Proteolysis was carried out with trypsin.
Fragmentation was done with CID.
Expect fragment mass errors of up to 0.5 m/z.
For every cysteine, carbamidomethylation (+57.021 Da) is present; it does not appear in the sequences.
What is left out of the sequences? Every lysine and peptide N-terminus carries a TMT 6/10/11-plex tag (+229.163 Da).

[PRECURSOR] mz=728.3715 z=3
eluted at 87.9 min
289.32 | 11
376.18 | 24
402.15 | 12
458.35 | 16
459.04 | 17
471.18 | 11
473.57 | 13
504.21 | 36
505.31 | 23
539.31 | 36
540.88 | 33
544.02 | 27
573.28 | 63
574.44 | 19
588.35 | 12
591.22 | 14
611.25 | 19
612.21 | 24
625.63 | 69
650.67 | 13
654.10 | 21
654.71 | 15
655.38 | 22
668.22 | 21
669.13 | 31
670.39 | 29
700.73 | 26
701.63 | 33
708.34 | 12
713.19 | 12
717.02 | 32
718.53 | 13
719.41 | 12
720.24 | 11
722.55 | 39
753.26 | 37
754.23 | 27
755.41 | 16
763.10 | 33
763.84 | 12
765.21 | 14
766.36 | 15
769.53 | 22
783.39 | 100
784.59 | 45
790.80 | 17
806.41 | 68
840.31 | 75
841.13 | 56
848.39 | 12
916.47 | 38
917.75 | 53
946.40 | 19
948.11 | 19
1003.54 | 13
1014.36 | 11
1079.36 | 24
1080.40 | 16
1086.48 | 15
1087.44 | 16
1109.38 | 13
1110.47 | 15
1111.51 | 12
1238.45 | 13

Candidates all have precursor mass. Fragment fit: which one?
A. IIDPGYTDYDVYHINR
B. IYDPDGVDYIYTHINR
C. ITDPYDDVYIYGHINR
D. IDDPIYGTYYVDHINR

Candidate D, IDDPIYGTYYVDHINR. Matched b and y fragment ions: 9 for A, 8 for B, 5 for C and 17 for D.

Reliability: 99%
Marked peaks: 402.15 y3, 458.35 b2, 539.31 y4, 573.28 b3, 574.44 b3 iso1, 670.39 b4, 700.73 y11^2, 722.55 precursor-H2O^3, 753.26 y6, 783.39 b5, 916.47 y7, 946.40 b6, 948.11 b14^2, 1003.54 b7, 1079.36 y8, 1080.40 y8 iso1